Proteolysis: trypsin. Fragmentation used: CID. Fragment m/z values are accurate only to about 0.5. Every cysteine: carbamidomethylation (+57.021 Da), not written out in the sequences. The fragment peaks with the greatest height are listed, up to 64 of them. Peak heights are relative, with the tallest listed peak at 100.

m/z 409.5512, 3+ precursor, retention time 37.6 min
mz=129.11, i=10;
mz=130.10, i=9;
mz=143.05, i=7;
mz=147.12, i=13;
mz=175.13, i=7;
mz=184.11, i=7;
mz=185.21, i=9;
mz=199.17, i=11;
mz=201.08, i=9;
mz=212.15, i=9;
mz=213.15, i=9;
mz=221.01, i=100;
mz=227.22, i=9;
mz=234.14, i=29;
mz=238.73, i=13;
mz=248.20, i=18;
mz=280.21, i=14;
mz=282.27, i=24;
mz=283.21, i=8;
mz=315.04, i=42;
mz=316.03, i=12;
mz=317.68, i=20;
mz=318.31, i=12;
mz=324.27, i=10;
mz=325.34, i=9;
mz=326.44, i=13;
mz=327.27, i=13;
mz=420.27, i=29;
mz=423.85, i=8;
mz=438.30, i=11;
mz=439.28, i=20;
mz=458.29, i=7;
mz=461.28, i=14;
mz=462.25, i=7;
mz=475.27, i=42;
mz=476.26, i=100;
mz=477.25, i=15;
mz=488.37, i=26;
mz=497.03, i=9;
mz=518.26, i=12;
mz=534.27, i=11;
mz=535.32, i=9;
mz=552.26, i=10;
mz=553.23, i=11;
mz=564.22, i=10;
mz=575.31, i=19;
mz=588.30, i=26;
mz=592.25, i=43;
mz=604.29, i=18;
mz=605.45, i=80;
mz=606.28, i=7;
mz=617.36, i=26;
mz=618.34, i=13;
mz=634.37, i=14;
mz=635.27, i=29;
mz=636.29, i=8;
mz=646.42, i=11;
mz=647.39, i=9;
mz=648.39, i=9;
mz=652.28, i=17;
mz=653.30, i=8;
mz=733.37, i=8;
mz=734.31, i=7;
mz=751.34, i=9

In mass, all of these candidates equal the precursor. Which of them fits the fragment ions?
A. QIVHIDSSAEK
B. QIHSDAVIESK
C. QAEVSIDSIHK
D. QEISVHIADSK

B. In terms of matched b and y ions, the counts are 4 for A, 10 for B, 3 for C and 7 for D.

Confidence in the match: secure
Explained peaks: 129.11 -> y1-H2O+; 147.12 -> y1+; 234.14 -> y2+; 423.85 -> b8-H2O++; 458.29 -> y4-H2O+; 476.26 -> y4+; 477.25 -> y4+ M+1; 575.31 -> y5+; 646.42 -> y6+; 652.28 -> b6+; 653.30 -> b6+ M+1; 751.34 -> b7+